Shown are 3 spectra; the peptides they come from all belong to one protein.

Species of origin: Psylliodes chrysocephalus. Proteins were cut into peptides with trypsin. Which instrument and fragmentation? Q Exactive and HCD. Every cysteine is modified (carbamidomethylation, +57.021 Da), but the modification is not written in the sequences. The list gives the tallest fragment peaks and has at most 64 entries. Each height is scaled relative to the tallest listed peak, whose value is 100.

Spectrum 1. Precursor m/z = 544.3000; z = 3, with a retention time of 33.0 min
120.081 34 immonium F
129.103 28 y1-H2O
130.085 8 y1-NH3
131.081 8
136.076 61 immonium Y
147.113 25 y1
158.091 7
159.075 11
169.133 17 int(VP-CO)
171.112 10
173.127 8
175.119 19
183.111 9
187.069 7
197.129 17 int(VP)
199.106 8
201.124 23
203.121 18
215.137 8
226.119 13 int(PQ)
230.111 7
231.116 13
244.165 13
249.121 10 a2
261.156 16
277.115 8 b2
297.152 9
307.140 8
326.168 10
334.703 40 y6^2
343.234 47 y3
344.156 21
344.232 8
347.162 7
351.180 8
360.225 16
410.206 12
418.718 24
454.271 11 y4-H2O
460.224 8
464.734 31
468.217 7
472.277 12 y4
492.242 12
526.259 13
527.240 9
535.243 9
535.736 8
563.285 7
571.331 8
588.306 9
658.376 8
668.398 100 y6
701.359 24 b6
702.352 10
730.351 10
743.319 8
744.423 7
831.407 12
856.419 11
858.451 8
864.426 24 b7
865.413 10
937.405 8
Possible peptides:
- FEKPQAYVPVEPVK - 99%

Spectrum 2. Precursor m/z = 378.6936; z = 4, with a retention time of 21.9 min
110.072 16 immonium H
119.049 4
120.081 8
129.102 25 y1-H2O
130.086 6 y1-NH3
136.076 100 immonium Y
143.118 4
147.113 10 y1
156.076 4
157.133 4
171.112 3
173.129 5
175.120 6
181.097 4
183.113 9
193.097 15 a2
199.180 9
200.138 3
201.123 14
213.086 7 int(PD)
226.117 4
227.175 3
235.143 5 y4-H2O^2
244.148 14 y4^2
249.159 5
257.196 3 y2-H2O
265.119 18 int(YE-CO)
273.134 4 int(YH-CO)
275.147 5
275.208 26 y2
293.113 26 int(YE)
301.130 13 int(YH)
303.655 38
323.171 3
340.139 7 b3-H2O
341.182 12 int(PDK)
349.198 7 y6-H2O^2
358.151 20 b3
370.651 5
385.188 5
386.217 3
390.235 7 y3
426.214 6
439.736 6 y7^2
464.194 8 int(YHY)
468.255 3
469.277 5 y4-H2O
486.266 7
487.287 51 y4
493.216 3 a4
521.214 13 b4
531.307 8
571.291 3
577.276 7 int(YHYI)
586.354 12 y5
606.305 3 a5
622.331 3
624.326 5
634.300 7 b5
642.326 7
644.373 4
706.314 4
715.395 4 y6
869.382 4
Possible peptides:
- GYHYIYEVPDKK - 99%

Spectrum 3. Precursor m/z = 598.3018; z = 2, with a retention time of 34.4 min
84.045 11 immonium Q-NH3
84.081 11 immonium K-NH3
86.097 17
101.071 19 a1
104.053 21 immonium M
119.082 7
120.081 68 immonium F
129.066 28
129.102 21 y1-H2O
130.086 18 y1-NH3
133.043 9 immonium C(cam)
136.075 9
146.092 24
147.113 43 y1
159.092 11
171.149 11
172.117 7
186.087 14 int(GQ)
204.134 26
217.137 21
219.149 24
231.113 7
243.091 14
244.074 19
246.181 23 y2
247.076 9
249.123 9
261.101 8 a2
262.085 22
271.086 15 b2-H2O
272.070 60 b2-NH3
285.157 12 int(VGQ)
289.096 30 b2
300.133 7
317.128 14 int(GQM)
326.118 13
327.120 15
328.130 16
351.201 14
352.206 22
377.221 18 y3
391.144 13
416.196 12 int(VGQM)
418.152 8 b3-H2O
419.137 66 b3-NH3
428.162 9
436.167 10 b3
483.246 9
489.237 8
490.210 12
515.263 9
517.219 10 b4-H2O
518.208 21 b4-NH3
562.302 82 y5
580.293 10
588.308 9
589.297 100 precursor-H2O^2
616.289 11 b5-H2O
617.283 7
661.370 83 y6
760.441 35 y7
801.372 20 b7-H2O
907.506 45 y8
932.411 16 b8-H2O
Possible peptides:
- QCFVVGQMVK - 99%

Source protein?
Uncharacterized protein (PSYICH_LOCUS10826, A0A9P0CZT8).

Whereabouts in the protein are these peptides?
GYHYIYEVPDKK (118-129), QCFVVGQMVK (344-353), FEKPQAYVPVEPVK (550-563).

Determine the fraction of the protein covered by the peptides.
The covered part amounts to 36 of 617 residues (6%).